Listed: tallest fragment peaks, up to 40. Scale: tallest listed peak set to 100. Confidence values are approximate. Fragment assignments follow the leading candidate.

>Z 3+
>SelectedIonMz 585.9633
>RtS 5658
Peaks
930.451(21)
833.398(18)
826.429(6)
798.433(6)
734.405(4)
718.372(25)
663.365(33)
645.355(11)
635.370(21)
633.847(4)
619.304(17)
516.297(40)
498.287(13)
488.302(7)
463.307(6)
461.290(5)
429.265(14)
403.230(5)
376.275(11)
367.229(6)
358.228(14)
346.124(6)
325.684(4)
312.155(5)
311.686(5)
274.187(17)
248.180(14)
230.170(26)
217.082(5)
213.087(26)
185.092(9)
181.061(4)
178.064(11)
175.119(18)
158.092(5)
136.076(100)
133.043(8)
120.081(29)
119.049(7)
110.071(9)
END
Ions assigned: 175.12 = y1 +R; 274.19 = y2 +V; 403.23 = y3 +E; 619.30 = y5 +SE; 718.37 = y6 +V; 833.40 = y7 +D; 930.45 = y8 +P; 358.23 = b1 +(tmt)-Q; 429.27 = b2 +A; 516.30 = b3 +S; 663.37 = b4 +F; 826.43 = b5 +Y; 158.09 = y1-17; 498.29 = b3-18; 645.36 = b4-18; 488.30 = a3; 635.37 = a4; 798.43 = a5; 185.09 = internal PD-28; 213.09 = internal PD; 217.08 = internal SE; 312.16 = internal PDV; 346.12 = internal SEE; 120.08 = imm(F); 136.08 = imm(Y); 230.17 = whole tag
Ranking:
1. (tmt)-QASFYPDVSEEVR (almost certain, 99%)
PTMs: a TMT 6/10/11-plex tag on the N-terminus; Calculated mass: 1754.8678 Da; Matched intensity: 84%; Bond coverage: 11 of 12; Source protein: Talin-2 (Tln2, Q71LX4); Order not shown by the fragments: S9-E10

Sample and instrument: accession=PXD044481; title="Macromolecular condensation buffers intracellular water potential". Taxonomy: Mus musculus. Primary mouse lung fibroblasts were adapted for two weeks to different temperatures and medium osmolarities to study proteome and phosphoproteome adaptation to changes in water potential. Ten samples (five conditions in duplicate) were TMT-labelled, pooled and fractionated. Recorded for this sample: material: primary lung fibroblasts; tmt channels: control, hypoosmotic, hyperosmotic, low temperature, high temperature (duplicates) mixed in one run. The proteins had been digested by trypsin. The peptide ions were fragmented by HCD; the mass spectrometer was Q Exactive.